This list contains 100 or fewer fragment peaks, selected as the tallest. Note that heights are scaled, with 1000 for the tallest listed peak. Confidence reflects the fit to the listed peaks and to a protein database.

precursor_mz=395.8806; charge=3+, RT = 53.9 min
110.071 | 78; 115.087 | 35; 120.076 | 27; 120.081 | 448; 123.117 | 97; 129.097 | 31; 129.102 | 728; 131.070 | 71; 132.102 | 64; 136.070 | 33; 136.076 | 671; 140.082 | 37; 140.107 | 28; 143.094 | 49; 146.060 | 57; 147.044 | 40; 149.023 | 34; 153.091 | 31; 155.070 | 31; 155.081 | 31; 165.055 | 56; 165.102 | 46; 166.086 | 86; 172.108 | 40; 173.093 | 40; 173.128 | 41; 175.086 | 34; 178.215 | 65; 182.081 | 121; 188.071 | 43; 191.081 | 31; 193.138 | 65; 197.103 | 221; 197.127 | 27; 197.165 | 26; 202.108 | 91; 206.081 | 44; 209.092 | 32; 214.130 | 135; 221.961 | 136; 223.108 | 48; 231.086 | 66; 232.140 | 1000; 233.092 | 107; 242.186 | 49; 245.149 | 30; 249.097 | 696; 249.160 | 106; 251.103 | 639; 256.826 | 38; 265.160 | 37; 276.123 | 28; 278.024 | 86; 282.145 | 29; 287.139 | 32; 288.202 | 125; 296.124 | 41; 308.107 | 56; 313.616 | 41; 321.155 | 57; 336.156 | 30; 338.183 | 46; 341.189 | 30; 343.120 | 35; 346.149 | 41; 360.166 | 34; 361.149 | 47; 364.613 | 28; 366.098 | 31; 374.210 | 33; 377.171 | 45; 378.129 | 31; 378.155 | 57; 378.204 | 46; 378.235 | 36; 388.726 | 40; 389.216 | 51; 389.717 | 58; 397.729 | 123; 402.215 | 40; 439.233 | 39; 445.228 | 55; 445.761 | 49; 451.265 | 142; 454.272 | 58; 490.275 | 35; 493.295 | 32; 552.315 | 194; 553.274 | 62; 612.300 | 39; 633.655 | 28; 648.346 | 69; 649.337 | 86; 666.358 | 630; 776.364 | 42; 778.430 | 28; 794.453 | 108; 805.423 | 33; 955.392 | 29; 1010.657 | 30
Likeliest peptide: DYLKNTYRL (99%)
Modifications: none
Theoretical neutral mass: 1184.6190 Da
Mass error: +0.8 ppm
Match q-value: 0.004
From protein: Dipeptidyl peptidase 4 (DPP4, P27487)
Position in protein: 47-55
Species: Homo sapiens
Neutral mass: 1184.620 Da
Marked peaks: 132.102 -> y1, 288.202 -> y2, 451.265 -> y3, 552.315 -> y4, 666.358 -> y5, 794.453 -> y6, 397.729 -> y6^2+, 454.272 -> y7^2+, 648.346 -> y5-H2O, 649.337 -> y5-NH3, 388.726 -> y6-H2O^2+, 389.216 -> y6-NH3^2+, 445.761 -> y7-NH3^2+, 251.103 -> a2, 136.076 -> immonium Y

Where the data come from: Material from Homo sapiens was analysed. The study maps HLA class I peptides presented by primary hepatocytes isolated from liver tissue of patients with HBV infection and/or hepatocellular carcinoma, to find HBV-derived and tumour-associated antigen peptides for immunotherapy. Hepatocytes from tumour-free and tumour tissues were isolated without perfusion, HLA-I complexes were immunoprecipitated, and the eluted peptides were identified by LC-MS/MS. Sample conditions: extract: HLA-I bound peptides (immunoprecipitation). No enzymatic digestion preceded the measurement of these peptides. Tandem mass spectra were obtained on Orbitrap Fusion Lumos by means of HCD fragmentation.